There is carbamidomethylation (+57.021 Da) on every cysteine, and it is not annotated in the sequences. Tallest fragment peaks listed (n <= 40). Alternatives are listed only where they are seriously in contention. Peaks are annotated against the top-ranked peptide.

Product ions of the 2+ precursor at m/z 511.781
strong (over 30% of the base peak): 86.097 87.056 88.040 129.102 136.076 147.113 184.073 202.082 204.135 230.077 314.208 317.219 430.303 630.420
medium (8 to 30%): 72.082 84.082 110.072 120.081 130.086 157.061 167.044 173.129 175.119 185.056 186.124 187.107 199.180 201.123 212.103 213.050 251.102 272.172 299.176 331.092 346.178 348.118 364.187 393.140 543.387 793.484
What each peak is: 84.082 imm K-NH3, 86.097 imm L/I, 87.056 a(1), 88.040 imm D, 129.102 y(1)-H2O, 130.086 y(1)-NH3, 136.076 imm Y, 147.113 y(1), 173.129 int. SL-CO, 186.124 y(2)-H2O, 187.107 y(2)-NH3, 201.123 int. SL, 202.082 a(2), 204.135 y(2), 213.050 b(2)-NH3, 230.077 b(2), 251.102 int. YS, 314.208 int. SLL, 317.219 y(3), 346.178 int. YSL-H2O, 364.187 int. YSL, 393.140 b(3), 430.303 y(4), 543.387 y(5), 630.420 y(6), 793.484 y(7)
Candidate: NDYSLLLGK (prob. 99%)
Elemental formula: C46H75N11O15 | Monoisotopic mass: 1021.5444 Da | Matched intensity: 80% | Bond coverage: 7 of 8 | Precursor neutral mass: 1021.547 Da

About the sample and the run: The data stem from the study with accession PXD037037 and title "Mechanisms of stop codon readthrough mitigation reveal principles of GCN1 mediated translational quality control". The study covers Caenorhabditis elegans and Homo sapiens. Digestion of the proteins employed trypsin. Note that the data were acquired on Q Exactive HF with HCD fragmentation.